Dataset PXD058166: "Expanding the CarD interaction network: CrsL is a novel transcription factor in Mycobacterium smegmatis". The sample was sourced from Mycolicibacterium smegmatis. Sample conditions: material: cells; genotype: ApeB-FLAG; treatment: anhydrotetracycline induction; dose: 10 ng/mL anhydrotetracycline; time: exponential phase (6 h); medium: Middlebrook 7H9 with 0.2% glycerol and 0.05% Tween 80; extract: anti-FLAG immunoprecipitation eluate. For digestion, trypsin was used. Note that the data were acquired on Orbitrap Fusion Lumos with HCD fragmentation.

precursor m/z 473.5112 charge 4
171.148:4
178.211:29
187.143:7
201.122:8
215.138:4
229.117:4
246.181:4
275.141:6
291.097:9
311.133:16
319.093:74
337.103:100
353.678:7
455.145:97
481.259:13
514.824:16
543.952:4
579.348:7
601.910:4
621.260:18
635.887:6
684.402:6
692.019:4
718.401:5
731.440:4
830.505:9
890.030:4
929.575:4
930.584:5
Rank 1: (pyro)-QEKHDIEVVVDRLTVK
Confidence: good
Mass error: -2.8 ppm | Matched intensity: 19% | Backbone bonds with an ion: 7 of 15 | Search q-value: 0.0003 | Protein match: UvrABC system protein A (uvrA, A0QYW4) | Organism: Mycolicibacterium smegmatis | Stretches of unproven order: Q1-D5, D11-T14, V15-K16
Peak assignments:
171.148:4 ?
178.211:29 ?
187.143:7 ?
201.122:8 ?
215.138:4 ?
229.117:4 ?
246.181:4 y2
275.141:6 ?
291.097:9 ?
311.133:16 b5 2+
319.093:74 ?
337.103:100 ?
353.678:7 ?
455.145:97 ?
481.259:13 ?
514.824:16 y9 2+
543.952:4 ?
579.348:7 y10 2+
601.910:4 ?
621.260:18 b5
635.887:6 y11 2+
684.402:6 y12-H2O 2+
692.019:4 ?
718.401:5 ?
731.440:4 y6
830.505:9 y7
890.030:4 ?
929.575:4 y8
930.584:5 ?